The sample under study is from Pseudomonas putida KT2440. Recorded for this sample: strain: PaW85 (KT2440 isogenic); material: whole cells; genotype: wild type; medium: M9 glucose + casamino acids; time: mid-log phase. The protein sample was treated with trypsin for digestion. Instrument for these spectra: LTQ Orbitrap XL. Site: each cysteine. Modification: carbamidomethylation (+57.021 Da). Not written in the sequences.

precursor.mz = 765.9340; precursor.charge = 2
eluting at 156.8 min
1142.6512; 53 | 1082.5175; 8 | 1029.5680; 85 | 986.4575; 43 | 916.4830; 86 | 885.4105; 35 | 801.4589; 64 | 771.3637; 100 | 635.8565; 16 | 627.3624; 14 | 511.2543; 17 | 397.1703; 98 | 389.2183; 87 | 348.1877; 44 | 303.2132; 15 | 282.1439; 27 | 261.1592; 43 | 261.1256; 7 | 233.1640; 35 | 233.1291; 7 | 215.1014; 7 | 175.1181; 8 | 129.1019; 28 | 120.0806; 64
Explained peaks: y1 +R = 175.12; y2 +K = 303.21; y7 = 801.46; y8 +D = 916.48; y9 +L = 1029.57; y10 +L = 1142.65; y11^2+ +Q = 635.86; b2 +LF = 261.16; b3 +Q = 389.22; a2 = 233.16; immonium F = 120.08
Interpretation: LFQLLDGQLAEKR
Estimated confidence: 0.99
Other candidates: none close
Mods: none | Calculated monoisotopic mass: 1529.8566 Da | Cleavages seen: 7 of 12 | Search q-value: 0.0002 | From protein: Tryptophan--tRNA ligase (trpS, Q88NA1) | Protein's organism: Pseudomonas putida | Order not fixed by the main ion series: L1-F2, G7-E11